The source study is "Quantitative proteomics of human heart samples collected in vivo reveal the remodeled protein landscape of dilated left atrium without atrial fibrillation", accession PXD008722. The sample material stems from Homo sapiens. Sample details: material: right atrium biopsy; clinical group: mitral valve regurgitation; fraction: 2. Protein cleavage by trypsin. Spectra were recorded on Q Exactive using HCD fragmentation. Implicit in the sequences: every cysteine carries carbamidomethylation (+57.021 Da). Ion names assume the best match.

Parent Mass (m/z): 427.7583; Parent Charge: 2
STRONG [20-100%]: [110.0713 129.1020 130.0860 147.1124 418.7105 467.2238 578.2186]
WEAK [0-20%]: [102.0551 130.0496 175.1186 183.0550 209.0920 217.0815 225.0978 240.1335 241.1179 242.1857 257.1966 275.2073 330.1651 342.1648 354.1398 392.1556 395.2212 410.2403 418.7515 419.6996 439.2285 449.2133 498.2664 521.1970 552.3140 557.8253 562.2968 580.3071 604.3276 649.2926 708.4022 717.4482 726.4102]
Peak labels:
mz,ion
102.06,immonium E
110.07,immonium H
129.10,y1-18
130.09,y1-17
147.11,y1
217.08,int(SE)
225.10,b2
242.19,int(LK)
257.20,y2-18
275.21,y2
330.17,int(SEI)
354.14,b3
418.75,precursor-18^2
439.23,a4
449.21,b4-18
467.22,b4
552.31,a5
562.30,b5-18
580.31,b5
708.40,b6
717.45,y6
Plausible peptides:
#1 HSEILKK: very strong
Modifications: none
Chemical formula: C38H67N11O11
Calculated monoisotopic mass: 853.5022 Da
Precursor error: -0.1 ppm
Backbone bonds with an ion: 6 of 6
Observed mass: 853.502 Da
Specificity: one end was not made by the enzyme
Order not fixed by the main ion series: none